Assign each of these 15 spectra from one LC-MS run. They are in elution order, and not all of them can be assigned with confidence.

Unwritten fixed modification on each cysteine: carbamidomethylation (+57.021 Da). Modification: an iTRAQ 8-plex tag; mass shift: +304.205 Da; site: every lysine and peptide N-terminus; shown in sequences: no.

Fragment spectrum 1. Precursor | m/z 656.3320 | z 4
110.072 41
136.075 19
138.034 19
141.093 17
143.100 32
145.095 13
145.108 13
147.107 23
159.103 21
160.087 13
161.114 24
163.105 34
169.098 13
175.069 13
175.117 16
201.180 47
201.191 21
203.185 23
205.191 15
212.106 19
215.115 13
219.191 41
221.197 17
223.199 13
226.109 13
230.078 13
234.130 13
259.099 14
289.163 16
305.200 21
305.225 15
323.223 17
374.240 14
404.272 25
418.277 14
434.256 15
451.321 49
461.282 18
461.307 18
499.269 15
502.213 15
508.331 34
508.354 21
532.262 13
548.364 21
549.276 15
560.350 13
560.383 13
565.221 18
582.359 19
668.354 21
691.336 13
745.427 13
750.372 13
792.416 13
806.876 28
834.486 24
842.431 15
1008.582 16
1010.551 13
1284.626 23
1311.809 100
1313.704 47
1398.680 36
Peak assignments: 451.321 is y1 | 508.331 is y2 | 1010.551 is y7 | 461.307 is b2 | 834.486 is b5 | 1284.626 is b9 | 1398.680 is b10 | 806.876 is b12 2+ | 691.336 is b10-NH3 2+ | 110.072 is H immonium | 136.075 is Y immonium
Sequence: VGVHHYDGN[+0.9840]NVDLGTACGK 25% or VGVHHYDGNN[+0.9840]VDLGTACGK 10%

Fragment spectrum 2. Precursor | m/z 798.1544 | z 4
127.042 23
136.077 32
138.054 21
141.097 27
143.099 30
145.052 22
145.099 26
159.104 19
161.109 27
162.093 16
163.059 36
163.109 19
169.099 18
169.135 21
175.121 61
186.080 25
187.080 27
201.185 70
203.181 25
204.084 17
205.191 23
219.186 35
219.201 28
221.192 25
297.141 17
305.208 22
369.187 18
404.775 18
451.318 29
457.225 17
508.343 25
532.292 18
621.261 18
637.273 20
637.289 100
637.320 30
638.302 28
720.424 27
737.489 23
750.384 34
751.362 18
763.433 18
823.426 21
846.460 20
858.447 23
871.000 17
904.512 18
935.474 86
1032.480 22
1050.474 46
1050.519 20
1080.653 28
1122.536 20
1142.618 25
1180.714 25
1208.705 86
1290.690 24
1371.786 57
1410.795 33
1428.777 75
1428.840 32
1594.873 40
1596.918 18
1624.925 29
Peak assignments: 175.121 is y1 | 637.289 is y5 | 750.384 is y6 | 935.474 is y8 | 1050.474 is y9 | 404.775 is b2 2+ | 1080.653 is b5 | 1208.705 is b6 | 1371.786 is b7 | 763.433 is b9 2+ | 1624.925 is b10 | 1032.480 is y9-H2O | 1410.795 is b8-H2O | 136.077 is Y immonium
Sequence: KATGNQYGPVDSGNAAN[+0.9840]GQIPSYDR 85%
Mods: deamidation on N17

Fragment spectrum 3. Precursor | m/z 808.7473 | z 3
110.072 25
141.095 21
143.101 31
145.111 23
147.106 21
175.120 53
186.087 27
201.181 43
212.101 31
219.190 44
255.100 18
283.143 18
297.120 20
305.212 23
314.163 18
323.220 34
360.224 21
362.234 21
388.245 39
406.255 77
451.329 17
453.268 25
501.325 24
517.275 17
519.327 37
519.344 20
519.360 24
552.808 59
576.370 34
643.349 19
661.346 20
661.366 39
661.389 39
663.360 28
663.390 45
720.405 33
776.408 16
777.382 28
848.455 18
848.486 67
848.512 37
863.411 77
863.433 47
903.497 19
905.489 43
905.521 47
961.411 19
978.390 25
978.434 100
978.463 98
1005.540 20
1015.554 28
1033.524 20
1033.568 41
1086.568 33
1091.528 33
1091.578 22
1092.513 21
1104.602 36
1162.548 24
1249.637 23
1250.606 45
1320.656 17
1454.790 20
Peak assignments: 175.120 is y1 | 661.366 is y6 | 776.408 is y7 | 863.411 is y8 | 978.463 is y9 | 1091.528 is y10 | 1162.548 is y11 | 1320.656 is y13 | 406.255 is b1 | 519.344 is b2 | 576.370 is b3 | 663.390 is b4 | 848.486 is b6 | 905.489 is b7 | 1033.568 is b8 | 1104.602 is b9 | 643.349 is y6-H2O | 961.411 is y9-NH3 | 501.325 is b2-H2O | 1015.554 is b8-H2O | 1086.568 is b9-H2O | 305.212 is whole tag
Sequence: TLGSGQGQAASALN[+0.9840]SDSSLQAR 98%
Mods: deamidation on N14
Source protein: RING-type E3 ubiquitin transferase (Ahy_A06g026917, A0A445CM38)
Organism: Arachis hypogaea

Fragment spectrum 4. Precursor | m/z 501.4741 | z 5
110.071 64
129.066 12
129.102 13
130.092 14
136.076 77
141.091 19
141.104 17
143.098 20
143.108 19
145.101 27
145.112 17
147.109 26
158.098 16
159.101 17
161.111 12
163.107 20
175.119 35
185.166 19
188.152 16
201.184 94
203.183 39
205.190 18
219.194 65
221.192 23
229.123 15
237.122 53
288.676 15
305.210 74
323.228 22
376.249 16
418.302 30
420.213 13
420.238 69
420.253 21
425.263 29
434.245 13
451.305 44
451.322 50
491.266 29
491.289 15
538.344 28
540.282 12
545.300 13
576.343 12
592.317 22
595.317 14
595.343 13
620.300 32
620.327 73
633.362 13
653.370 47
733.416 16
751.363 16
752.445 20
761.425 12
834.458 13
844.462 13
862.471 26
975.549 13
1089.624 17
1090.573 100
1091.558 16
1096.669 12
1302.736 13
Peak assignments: 451.322 is y1 | 538.344 is y2 | 576.343 is b2 | 288.676 is b2 2+ | 633.362 is b3 | 761.425 is b4 | 862.471 is b5 | 975.549 is b6 | 1090.573 is b7 | 595.317 is b8 2+ | 1302.736 is b9 | 592.317 is y8-H2O 2+ | 844.462 is b5-H2O | 136.076 is Y immonium
Sequence: R[+0.9840]NGQTLN[+0.9840]VLVTYDANSK 40% or R[+0.9840]NGQTLNVLVTYDAN[+0.9840]SK 30% or RN[+0.9840]GQTLN[+0.9840]VLVTYDANSK 15% or RN[+0.9840]GQTLNVLVTYDAN[+0.9840]SK 10%
Source protein: Mannose/glucose-binding lectin (B4UWC8)
Organism: Arachis hypogaea

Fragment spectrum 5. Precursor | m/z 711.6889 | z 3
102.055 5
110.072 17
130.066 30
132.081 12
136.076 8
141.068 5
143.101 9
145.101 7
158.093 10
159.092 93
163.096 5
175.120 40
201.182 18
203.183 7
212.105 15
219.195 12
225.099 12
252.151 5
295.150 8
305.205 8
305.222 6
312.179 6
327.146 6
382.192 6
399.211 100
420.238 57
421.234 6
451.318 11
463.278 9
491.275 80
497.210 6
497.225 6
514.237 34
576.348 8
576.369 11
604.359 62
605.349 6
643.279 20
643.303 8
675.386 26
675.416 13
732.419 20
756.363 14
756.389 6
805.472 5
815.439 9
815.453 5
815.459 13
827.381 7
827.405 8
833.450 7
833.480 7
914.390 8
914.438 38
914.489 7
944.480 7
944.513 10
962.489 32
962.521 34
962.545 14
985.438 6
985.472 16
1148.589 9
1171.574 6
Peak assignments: 175.120 is y1 | 312.179 is y2 | 399.211 is y3 | 514.237 is y4 | 643.279 is y5 | 756.363 is y6 | 827.405 is y7 | 914.438 is y8 | 985.472 is y9 | 420.238 is b1 | 491.275 is b2 | 604.359 is b3 | 675.386 is b4 | 732.419 is b5 | 833.480 is b6 | 962.521 is b7 | 1148.589 is b8 | 158.093 is y1-NH3 | 295.150 is y2-NH3 | 497.210 is y4-NH3 | 815.459 is b6-H2O | 944.513 is b7-H2O | 463.278 is a2 | 576.369 is a3 | 805.472 is a6 | 225.099 is int. SH | 102.055 is E immonium | 110.072 is H immonium | 159.092 is W immonium
Sequence: DAIAGTEWASAIEN[+0.9840]SHR 99%
Mods: deamidation on N14

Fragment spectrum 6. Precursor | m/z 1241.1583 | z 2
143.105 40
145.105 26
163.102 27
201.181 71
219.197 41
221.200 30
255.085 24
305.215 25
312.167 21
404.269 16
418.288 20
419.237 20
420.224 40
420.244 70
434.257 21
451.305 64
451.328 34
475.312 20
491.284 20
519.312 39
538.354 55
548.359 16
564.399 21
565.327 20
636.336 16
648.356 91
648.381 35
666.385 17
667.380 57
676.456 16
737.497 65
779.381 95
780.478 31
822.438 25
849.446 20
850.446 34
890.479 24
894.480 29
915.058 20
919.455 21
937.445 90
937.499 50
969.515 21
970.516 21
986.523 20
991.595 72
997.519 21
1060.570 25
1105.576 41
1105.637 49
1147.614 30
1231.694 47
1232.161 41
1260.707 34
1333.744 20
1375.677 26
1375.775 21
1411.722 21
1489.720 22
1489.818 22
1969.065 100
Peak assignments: 451.328 is y1 | 538.354 is y2 | 667.380 is y3 | 780.478 is y4 | 991.595 is y6 | 1105.637 is y7 | 1333.744 is y9 | 420.244 is b1 | 519.312 is b2 | 648.356 is b3 | 779.381 is b4 | 850.446 is b5 | 937.445 is b6 | 1147.614 is b8 | 1260.707 is b9 | 919.455 is b6-H2O | 822.438 is a5 | 1232.161 is precursor-NH3 2+ | 305.215 is whole tag
Sequence: DVEMASPILDNPNLESK isolated at M+1 99%
Mods: only the fixed ones

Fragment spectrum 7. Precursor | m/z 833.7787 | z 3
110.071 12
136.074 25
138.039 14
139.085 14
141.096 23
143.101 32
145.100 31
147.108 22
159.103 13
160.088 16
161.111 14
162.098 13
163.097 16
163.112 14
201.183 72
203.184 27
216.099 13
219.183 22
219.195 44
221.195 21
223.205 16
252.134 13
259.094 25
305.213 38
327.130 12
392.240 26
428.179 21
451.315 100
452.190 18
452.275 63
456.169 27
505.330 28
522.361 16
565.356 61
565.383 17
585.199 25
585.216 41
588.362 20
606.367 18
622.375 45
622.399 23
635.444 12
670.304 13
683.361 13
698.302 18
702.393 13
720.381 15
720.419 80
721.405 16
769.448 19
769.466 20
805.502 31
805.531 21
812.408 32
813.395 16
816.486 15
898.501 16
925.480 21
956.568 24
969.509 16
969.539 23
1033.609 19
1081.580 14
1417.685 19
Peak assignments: 451.315 is y1 | 565.356 is y2 | 622.375 is y3 | 769.448 is y4 | 898.501 is y5 | 969.539 is y6 | 392.240 is b1 | 505.330 is b2 | 606.367 is b3 | 720.419 is b4 | 1417.685 is b11 | 588.362 is b3-H2O | 702.393 is b4-H2O | 816.486 is b5-NH3 | 327.130 is int. PN[+0.9840]GG | 456.169 is int. PN[+0.9840]GGE | 585.216 is int. PN[+0.9840]GGEE | 305.213 is whole tag
Sequence: SLTNLPN[+0.9840]GGEEIAEFGNK 85%
Mods: deamidation on N7

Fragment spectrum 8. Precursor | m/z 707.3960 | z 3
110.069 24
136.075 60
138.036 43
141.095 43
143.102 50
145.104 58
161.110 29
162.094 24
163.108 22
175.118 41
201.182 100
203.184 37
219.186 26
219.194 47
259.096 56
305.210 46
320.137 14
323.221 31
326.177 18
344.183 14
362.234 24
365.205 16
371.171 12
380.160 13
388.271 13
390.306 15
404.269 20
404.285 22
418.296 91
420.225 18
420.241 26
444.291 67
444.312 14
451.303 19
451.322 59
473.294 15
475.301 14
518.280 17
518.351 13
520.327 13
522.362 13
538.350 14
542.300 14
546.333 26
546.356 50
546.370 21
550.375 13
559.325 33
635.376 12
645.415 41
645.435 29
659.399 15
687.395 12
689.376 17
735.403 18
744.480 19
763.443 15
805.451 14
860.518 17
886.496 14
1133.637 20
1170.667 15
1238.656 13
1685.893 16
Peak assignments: 175.118 is y1 | 444.291 is y4 | 559.325 is y5 | 805.451 is y7 | 418.296 is b1 | 546.356 is b2 | 645.415 is b3 | 744.480 is b4 | 542.300 is y5-NH3 | 1685.893 is y16-NH3 | 390.306 is a1 | 518.351 is a2 | 305.210 is whole tag
Sequence: IQVVNSQGNAVFN[+0.9840]GVLR 50%

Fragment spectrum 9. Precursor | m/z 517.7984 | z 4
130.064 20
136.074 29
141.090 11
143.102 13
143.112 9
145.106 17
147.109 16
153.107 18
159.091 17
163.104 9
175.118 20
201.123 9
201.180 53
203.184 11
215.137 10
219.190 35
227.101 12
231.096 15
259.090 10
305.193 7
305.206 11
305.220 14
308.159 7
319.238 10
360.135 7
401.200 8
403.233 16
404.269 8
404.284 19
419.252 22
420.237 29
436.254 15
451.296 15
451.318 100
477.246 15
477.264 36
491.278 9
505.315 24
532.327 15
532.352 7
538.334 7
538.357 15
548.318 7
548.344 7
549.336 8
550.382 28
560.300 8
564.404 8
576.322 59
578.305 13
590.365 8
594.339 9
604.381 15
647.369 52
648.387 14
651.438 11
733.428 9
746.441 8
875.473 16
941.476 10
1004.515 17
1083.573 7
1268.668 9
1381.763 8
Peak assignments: 451.318 is y1 | 550.382 is y2 | 532.327 is y7 2+ | 420.237 is b1 | 477.264 is b2 | 576.322 is b3 | 647.369 is b4 | 746.441 is b5 | 875.473 is b6 | 1004.515 is b7 | 548.344 is a3 | 401.200 is int. LTEG
Sequence: DGVAVEELTEGLVK isolated at M+1 99%
Mods: only the fixed ones
Source protein: Stress-response A/B barrel domain-containing protein (Ahy_A03g017002, A0A445E527)
Organism: Arachis hypogaea

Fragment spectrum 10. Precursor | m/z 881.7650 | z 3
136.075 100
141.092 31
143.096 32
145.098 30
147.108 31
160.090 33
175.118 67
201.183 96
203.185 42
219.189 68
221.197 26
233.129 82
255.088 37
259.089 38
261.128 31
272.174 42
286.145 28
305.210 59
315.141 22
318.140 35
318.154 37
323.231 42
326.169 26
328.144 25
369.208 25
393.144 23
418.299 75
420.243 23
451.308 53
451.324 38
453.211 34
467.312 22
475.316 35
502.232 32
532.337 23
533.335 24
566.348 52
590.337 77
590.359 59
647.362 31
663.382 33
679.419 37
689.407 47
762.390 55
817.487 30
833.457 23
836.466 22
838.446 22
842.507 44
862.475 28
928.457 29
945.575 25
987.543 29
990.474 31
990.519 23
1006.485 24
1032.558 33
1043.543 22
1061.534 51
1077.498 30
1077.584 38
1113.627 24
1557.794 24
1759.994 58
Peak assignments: 451.324 is y1 | 566.348 is y2 | 418.299 is b1 | 532.337 is b2 | 647.362 is b3 | 762.390 is b4 | 990.519 is b6 | 1061.534 is b7 | 990.474 is y14-NH3 2+ | 1043.543 is b7-H2O | 136.075 is Y immonium
Sequence: INDN[+0.9840]VEAPYGYM[+15.9949]ELFDK 98%
Mods: deamidation on N4 and oxidation on M12

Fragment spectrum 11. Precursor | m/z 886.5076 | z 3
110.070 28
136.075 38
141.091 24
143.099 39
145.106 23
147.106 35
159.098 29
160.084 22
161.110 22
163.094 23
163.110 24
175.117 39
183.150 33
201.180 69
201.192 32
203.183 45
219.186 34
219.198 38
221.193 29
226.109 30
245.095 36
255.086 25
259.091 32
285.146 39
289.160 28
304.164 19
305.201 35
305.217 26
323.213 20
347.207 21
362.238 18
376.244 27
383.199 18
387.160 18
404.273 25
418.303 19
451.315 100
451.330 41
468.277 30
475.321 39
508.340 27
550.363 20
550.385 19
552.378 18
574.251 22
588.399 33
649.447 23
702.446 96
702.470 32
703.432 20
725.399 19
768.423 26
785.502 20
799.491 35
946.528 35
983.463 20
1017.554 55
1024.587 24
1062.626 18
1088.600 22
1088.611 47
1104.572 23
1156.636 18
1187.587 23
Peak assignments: 451.315 is y1 | 550.385 is y2 | 649.447 is y3 | 1062.626 is y7 | 376.244 is b1 | 475.321 is b2 | 588.399 is b3 | 702.446 is b4 | 799.491 is b5 | 946.528 is b6 | 1017.554 is b7 | 1088.611 is b8
Sequence: AVLNPM[+15.9949]AAMFGGIVGQEVVK isolated at M+2 99%
Mods: oxidation on M6

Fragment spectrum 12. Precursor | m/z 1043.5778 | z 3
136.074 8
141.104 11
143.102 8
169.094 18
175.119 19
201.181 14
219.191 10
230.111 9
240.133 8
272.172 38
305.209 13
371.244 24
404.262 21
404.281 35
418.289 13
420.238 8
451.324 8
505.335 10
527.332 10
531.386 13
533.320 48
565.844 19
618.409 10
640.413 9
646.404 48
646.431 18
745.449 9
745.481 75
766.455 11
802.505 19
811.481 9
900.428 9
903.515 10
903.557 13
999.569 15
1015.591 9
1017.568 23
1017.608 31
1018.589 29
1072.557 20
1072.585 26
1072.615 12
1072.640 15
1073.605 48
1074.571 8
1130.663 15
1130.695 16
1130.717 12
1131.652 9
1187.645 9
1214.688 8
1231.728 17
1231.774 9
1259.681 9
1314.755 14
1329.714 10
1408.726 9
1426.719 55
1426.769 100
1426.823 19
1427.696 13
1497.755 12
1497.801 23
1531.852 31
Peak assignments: 175.119 is y1 | 272.172 is y2 | 371.244 is y3 | 527.332 is y5 | 640.413 is y6 | 811.481 is y8 | 1072.585 is y11 | 1329.714 is y14 | 1426.719 is y15 | 1497.801 is y16 | 404.281 is b1 | 533.320 is b2 | 646.404 is b3 | 745.481 is b4 | 802.505 is b5 | 903.557 is b6 | 1017.608 is b7 | 1130.663 is b8 | 1231.728 is b9 | 1531.852 is b12 | 999.569 is b7-H2O | 1214.688 is b9-NH3 | 1314.755 is b10-H2O | 505.335 is a2 | 618.409 is a3 | 240.133 is int. APA
Sequence: VEIVGTNITTQAVAPAAN[+0.9840]GGFGNLGVVPR isolated at M+1 90%
Mods: deamidation on N18
Source protein: RRM domain-containing protein (Ahy_B08g094174, A0A444Y816)
Organism: Arachis hypogaea

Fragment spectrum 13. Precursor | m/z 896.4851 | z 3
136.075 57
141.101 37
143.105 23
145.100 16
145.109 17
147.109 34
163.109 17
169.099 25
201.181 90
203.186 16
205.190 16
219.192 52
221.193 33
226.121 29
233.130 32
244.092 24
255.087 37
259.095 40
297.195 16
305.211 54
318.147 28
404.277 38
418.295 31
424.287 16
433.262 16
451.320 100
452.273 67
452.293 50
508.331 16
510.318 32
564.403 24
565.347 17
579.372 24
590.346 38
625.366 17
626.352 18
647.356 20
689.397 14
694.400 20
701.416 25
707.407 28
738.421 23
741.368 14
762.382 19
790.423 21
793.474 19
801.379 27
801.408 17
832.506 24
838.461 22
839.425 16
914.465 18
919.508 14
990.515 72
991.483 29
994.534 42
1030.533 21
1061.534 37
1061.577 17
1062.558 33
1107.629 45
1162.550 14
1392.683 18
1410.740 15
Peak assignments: 451.320 is y1 | 508.331 is y2 | 579.372 is y3 | 694.400 is y4 | 793.474 is y5 | 790.423 is y13 2+ | 990.515 is y17 2+ | 452.273 is b1 | 707.407 is b4 | 994.534 is b7 | 1107.629 is b8 | 838.461 is y14-NH3 2+ | 689.397 is b4-H2O | 919.508 is b6-H2O | 424.287 is a1 | 226.121 is int. PAG | 244.092 is int. DAG | 318.147 is int. SMV | 305.211 is whole tag
Sequence: FPASMVGLPAGVEAFN[+0.9840]VDAGK isolated at M+1 65% or FPASMVGLPAGVEAFNVDAGK isolated at M+2 25%
Source protein: Glycosyltransferase (Ahy_B05g079613, A0A444ZAI1)
Organism: Arachis hypogaea

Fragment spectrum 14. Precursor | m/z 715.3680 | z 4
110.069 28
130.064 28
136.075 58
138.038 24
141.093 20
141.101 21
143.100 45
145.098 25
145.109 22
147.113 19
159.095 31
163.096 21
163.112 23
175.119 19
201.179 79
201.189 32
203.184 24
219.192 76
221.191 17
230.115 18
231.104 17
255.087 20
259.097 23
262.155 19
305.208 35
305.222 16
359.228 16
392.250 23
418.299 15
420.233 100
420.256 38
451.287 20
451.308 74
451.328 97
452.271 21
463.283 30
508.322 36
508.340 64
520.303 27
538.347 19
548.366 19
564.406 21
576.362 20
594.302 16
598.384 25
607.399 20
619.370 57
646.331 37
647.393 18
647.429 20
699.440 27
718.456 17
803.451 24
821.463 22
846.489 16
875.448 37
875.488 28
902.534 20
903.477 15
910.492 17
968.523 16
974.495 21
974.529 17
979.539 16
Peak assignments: 451.308 is y1 | 508.340 is y2 | 607.399 is y3 | 420.233 is b1 | 646.331 is b3 | 875.448 is b5 | 974.495 is b6 | 846.489 is y5-H2O | 392.250 is a1 | 136.075 is Y immonium | 305.208 is whole tag
Sequence: DPETQVLEVDVYDWEQVGK isolated at M+1 60% or DPETQVLEVDVYDWEQ[+0.9840]VGK 5%

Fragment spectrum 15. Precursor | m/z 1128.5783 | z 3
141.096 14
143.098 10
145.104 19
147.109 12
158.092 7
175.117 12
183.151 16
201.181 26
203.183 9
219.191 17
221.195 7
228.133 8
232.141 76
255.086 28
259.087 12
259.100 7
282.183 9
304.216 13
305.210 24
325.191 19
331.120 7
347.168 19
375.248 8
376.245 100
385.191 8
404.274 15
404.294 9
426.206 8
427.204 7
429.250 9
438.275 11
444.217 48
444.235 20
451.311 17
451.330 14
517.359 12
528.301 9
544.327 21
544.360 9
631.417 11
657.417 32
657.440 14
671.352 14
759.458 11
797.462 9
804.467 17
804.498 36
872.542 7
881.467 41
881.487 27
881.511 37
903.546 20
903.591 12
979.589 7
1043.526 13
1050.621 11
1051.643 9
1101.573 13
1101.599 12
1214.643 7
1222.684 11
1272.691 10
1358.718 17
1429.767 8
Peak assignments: 175.117 is y1 | 232.141 is y2 | 347.168 is y3 | 444.217 is y4 | 671.352 is y6 | 881.487 is y8 | 1101.573 is y10 | 1214.643 is y11 | 1358.718 is y13 | 1429.767 is y14 | 376.245 is b1 | 657.417 is b4 | 804.498 is b5 | 903.546 is b6 | 1050.621 is b7 | 1222.684 is b9 | 158.092 is y1-NH3 | 228.133 is int. IN | 282.183 is int. PAI | 429.250 is int. PAIF | 438.275 is int. PINL
Sequence: APAIFVFGDSNSDTGGLASGLGYPINLPN[+0.9840]GR isolated at M+1 75% or APAIFVFGDSN[+0.9840]SDTGGLASGLGYPINLPN[+0.9840]GR 10%

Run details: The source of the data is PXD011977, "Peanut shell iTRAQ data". The biological material was derived from Arachis hypogaea. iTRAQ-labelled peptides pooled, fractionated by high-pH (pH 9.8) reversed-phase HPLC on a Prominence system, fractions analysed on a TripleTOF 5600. Sample conditions: run type: fraction series; material: shell; extract: high-pH reversed-phase peptide fraction; itraq channels: mixed treatment conditions. Digestion enzyme: trypsin. The measurements were made on TripleTOF 5600.